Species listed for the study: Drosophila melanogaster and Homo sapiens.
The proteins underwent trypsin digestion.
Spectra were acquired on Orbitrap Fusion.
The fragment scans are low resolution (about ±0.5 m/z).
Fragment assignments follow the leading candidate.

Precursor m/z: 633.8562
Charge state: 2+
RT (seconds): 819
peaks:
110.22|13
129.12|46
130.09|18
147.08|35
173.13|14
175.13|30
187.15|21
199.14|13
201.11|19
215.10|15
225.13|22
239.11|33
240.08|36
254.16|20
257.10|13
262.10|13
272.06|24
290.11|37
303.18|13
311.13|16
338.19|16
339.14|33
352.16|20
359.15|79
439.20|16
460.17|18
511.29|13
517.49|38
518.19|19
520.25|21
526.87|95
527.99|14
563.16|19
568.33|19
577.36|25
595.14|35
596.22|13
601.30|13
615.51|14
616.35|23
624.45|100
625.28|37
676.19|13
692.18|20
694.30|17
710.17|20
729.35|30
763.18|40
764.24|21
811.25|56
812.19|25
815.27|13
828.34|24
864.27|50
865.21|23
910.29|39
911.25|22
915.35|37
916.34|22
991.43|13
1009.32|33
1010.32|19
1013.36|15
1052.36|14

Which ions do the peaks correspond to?
ion	m/z
y1 +K	147.08
y2 +D	262.10
y3 +P	359.15
y4 +T	460.17
y7 +GVL	729.35
y8 +V	828.34
y9 +S	915.35
y10 +H	1052.36
y10++	526.87
b2 +LT	215.10
b3 +H	352.16
b4 +S	439.20
b6 +VG	595.14
b7 +V	694.30
y1-H2O	129.12
b5-H2O	520.25
b7-H2O	676.19
a2	187.15
y11++ or b6-H2O	577.36
p-H2O++	624.45
H immonium	110.22
b6 isotope	596.22
y9 isotope	916.34

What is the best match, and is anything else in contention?
LTHSVGVLTPDK
Match probability: 99%

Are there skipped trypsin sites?
No site was missed.